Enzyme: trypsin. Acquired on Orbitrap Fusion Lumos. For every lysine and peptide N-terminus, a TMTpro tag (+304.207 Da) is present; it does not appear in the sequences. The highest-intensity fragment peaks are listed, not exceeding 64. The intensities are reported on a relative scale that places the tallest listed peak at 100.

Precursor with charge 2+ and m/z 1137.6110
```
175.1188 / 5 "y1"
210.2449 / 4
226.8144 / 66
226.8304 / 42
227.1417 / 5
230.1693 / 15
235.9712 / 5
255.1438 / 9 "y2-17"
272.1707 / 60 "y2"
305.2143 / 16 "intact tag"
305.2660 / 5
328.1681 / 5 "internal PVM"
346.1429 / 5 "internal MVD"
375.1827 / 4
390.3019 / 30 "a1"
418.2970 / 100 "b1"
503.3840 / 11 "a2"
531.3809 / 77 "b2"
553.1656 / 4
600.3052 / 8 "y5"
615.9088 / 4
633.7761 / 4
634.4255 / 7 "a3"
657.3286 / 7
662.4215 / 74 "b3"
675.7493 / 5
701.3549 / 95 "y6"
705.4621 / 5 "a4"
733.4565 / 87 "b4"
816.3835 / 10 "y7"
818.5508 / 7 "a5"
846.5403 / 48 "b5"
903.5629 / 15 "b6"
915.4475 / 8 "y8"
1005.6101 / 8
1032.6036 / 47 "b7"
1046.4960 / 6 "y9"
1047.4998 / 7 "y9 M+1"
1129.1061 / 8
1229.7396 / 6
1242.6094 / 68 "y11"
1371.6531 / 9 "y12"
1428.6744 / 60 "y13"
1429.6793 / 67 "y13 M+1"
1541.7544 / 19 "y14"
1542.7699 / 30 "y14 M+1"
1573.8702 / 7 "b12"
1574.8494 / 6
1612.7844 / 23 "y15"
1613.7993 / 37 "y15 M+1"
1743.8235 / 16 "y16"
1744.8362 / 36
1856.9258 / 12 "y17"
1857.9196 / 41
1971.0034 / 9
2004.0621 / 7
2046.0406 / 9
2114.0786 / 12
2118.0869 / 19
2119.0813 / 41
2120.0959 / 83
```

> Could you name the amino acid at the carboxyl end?
Arginine [R].

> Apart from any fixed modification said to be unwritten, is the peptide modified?
Negative.

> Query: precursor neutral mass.
Applying (m/z − 1.00728) × 2 yields 2273.207 Da.

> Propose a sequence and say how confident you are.
* LLMAIGEPVMVDTAQEPR	very high

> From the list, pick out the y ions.
y1, y2, y5, y6, y7, y8, y9, y11, y12, y13, y14, y15, y16 and y17.

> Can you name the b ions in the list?
b1, b2, b3, b4, b5, b6, b7 and b12.